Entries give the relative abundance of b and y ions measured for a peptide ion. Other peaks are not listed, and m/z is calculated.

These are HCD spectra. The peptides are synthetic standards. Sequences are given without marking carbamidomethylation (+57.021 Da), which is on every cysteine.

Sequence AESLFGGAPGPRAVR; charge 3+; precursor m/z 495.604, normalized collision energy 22
201.087 19 b2
288.119 10 b3
376.730 2 y7 2+
401.203 4 b4
440.759 8 y9 2+
469.270 61 y10 2+
542.804 100 y11 2+
548.271 2 b5
599.346 17 y12 2+
606.312 3 b13 2+
642.862 75 y13 2+
707.383 2 y14 2+

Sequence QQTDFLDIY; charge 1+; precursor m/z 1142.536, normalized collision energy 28
257.124 52 b2
358.172 24 b3
473.199 42 b4
620.267 76 b5
733.352 55 b6
848.378 100 b7
961.463 64 b8

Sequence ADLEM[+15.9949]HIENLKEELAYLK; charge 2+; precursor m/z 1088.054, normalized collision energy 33
147.113 51 y1
260.197 77 y2
300.155 40 b3
423.260 91 y3
429.198 37 b4
494.297 69 y4
576.233 20 b5
607.381 37 y5
655.824 9 b11 2+
713.292 83 b6
720.345 23 b12 2+
736.424 34 y6
784.867 29 b13 2+
800.441 57 y13 2+
826.376 60 b7
841.409 17 b14 2+
865.467 51 y7
873.958 37 y14 2+
876.927 23 b15 2+
938.480 17 y15 2+
955.419 37 b8
958.459 26 b16 2+
993.562 37 y8
995.022 37 y16 2+
1015.001 11 b17 2+
1052.535 6 y17 2+
1069.462 51 b9
1106.646 23 y9
1182.546 69 b10
1220.688 37 y10
1310.641 14 b11
1349.731 100 y11
1462.815 54 y12
1568.726 11 b13
1599.874 43 y13
1681.810 9 b14
1752.847 9 b15

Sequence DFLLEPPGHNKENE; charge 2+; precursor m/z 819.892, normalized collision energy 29
148.060 4 y1
262.103 3 y2
263.103 54 b2
376.187 79 b3
462.712 2 y8 2+
489.271 21 b4
511.239 36 y9 2+
519.241 2 y4
575.760 2 y10 2+
618.313 8 b5
632.302 4 y11 2+
633.284 4 y5
688.844 3 y12 2+
689.344 2 b12 2+
746.365 2 b13 2+
762.378 2 y13 2+
770.343 2 y6
827.364 6 y7
924.417 12 y8
1021.470 100 y9
1150.512 7 y10
1263.596 4 y11

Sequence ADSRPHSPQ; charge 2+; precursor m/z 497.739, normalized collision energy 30
147.076 14 y1
187.071 3 b2
244.129 100 y2
331.161 19 y3
332.662 4 b6 2+
376.178 8 b7 2+
404.707 35 y7 2+
424.704 9 b8 2+
430.204 10 b4
462.220 3 y8 2+
527.257 1 b5
565.273 19 y5
664.316 21 b6
751.348 41 b7
808.406 5 y7
923.433 2 y8

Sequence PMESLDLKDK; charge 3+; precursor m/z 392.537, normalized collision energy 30
147.113 100 y1
229.101 54 b2
252.163 90 y4 2+
262.140 80 y2
309.676 14 y5 2+
358.143 52 b3
366.219 3 y6 2+
390.235 98 y3
445.175 59 b4
503.319 55 y4
539.776 11 y9 2+
618.346 68 y5
673.286 26 b6
731.430 14 y6
818.462 61 y7
947.504 18 y8

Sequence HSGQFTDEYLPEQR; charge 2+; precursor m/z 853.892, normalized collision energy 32
175.119 19 y1
225.098 100 b2
282.120 10 b3
303.178 50 y2
410.178 26 b4
432.220 3 y3
529.273 84 y4
557.247 13 b5
642.357 19 y5
658.294 5 b6
773.321 15 b7
805.420 25 y6
902.364 9 b8
934.463 48 y7
1049.490 23 y8
1065.427 13 b9
1150.537 46 y9
1178.511 20 b10
1297.606 34 y10
1404.607 4 b12
1425.664 9 y11
1482.686 63 y12
1532.665 2 b13
1569.718 44 y13

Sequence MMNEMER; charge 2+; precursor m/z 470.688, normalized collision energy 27
175.119 6 y1
263.088 13 b2
304.162 3 y2
339.647 1 y5 2+
377.131 3 b3
405.168 4 y6 2+
435.202 10 y3
506.174 1 b4
564.245 12 y4
678.288 100 y5
809.328 46 y6

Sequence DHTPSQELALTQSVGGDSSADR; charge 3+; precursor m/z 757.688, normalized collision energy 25
454.709 9 b8 2+
490.228 27 b9 2+
535.247 9 y5
546.770 18 b10 2+
597.293 23 b11 2+
704.839 23 b13 2+
707.295 27 y7
764.317 100 y8
795.327 9 b7
863.385 27 y9
908.411 9 b8
950.417 41 y10
979.448 36 b9
1078.476 14 y11
1092.532 32 b10
1179.524 14 y12
1193.580 5 b11

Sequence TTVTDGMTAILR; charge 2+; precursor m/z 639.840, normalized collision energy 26
203.103 26 b2
288.203 6 y2
302.171 6 b3
401.287 6 y3
403.219 12 b4
472.324 9 y4
489.258 3 y9 2+
518.246 6 b5
538.792 12 y10 2+
573.372 18 y5
704.412 9 y6
706.308 3 b7
761.434 32 y7
876.461 41 y8
977.508 100 y9
1076.577 38 y10

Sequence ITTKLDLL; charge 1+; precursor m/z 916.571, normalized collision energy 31
215.139 10 b2
444.282 34 b4
557.366 77 b5
601.392 25 y5
672.393 100 b6
702.440 20 y6
785.477 70 b7
803.487 13 y7

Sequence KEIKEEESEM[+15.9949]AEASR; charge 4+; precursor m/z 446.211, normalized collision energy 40
175.119 34 y1
258.145 6 b2
262.151 24 y2
333.188 100 y3
371.229 20 b3
379.208 2 b6 2+
417.192 3 b10 3+
443.729 3 b7 2+
462.231 48 y4
487.245 12 b8 2+
499.324 3 b4
533.268 35 y5
551.767 10 b9 2+
625.284 2 b10 2+
628.366 2 b5
757.409 3 b6
886.452 3 b7
973.484 3 b8
1102.526 2 b9